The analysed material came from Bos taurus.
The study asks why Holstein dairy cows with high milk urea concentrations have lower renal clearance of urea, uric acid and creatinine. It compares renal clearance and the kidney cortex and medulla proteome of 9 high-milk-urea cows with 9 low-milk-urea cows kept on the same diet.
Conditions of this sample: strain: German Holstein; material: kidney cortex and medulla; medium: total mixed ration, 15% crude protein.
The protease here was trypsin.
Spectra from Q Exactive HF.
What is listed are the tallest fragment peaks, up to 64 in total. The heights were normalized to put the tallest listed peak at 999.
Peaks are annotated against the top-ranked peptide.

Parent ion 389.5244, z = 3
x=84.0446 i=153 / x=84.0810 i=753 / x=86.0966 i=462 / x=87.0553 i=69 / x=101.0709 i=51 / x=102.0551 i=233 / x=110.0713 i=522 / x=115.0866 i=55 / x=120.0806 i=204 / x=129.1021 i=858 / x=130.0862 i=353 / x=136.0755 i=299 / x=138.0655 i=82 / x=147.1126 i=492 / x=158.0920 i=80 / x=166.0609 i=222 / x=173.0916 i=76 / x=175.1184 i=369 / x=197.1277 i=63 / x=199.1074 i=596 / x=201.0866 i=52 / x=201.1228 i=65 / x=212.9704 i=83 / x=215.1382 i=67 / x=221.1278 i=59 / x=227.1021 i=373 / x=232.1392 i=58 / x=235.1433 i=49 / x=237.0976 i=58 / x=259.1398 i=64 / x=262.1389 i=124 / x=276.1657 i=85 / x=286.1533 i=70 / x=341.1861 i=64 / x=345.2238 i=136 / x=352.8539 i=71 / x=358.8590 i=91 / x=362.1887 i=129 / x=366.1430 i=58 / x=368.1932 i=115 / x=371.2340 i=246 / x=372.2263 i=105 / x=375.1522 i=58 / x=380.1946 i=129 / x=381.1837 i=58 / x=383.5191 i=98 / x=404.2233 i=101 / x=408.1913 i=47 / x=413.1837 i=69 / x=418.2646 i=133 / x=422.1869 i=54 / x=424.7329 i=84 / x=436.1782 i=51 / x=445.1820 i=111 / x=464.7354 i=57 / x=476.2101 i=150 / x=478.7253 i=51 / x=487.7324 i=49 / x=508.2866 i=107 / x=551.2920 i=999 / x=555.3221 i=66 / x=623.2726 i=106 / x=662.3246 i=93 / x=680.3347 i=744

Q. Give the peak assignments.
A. 84.0446 imm(E-H2O), 84.0810 imm(K-NH3), 86.0966 imm(L/I), 102.0551 imm(E), 110.0713 imm(H), 129.1021 y1-H2O, 130.0862 y1-NH3, 138.0655 a1, 147.1126 y1, 166.0609 b1, 201.1228 y4-NH3^2+, 237.0976 b2, 366.1430 b3, 368.1932 parent-CH4SO^3+, 375.1522 b6^2+, 383.5191 parent-H2O^3+, 418.2646 y4, 445.1820 b8-H2O^2+, 555.3221 y5

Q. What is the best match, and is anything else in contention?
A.
- [Formyl]-HAEM[Oxidation]VHTGLK (confidence 0.85)
- none of these (confidence 0.15)

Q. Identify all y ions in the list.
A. y1, y4 and y5.

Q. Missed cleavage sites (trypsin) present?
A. No missed sites.

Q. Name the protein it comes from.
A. Adenylyl cyclase-associated protein 1 (CAP1, Q3SYV4), residues 72 to 81.